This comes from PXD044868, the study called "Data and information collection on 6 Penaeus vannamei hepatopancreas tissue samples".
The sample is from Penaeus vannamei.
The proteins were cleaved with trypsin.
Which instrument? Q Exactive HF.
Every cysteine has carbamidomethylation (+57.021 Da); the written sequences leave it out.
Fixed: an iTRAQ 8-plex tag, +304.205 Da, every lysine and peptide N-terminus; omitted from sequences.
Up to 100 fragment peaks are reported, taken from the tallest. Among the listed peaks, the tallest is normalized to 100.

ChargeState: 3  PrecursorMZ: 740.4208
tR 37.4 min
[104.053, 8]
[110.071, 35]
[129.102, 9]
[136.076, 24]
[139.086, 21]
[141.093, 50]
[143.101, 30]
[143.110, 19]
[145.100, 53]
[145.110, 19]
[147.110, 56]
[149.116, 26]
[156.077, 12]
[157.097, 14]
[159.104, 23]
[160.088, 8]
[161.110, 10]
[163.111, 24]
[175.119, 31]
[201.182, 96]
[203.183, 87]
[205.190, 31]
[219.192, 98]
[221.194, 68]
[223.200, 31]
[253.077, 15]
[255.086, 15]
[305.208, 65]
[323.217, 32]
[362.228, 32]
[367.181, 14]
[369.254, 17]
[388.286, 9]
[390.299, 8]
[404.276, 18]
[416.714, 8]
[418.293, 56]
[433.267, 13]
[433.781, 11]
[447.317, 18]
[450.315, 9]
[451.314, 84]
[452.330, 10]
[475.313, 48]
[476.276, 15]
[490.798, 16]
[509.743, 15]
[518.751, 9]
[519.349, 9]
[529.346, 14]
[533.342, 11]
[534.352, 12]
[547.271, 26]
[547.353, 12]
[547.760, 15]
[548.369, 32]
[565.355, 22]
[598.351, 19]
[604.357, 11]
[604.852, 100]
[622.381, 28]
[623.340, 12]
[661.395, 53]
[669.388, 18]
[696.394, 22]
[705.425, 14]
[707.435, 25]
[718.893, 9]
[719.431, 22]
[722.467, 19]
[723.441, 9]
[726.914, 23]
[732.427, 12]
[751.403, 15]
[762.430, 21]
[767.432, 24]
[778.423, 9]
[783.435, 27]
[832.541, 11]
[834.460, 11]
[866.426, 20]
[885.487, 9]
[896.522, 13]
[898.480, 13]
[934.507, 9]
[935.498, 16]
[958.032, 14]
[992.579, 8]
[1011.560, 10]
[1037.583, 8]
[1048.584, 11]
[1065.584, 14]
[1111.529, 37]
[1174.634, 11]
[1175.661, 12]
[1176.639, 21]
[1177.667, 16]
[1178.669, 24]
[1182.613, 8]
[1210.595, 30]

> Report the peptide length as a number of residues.
The peptide has 11 residues.

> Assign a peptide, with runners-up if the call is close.
* KENLDLMAMNK 0.99

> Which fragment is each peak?
104.05 = immonium M, 305.21 = tag ion, 369.25 = b1++, 433.78 = b2++, 451.31 = y1, 490.80 = b3++, 565.36 = y2, 604.85 = b5++, 661.40 = b6++, 696.39 = y3, 726.91 = b7++, 762.43 = b8++, 767.43 = y4, 898.48 = y5, 1011.56 = y6

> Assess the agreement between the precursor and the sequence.
The calculated m/z equals 740.4267; accordingly, the error equals -7.9 ppm.

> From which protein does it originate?
beta-N-acetylhexosaminidase (C7M84_017251, A0A423SKW6), residues 185 to 195; number of other genes with the same peptide: 2.

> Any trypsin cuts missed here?
Missed cleavages: 1; C-terminal to K1.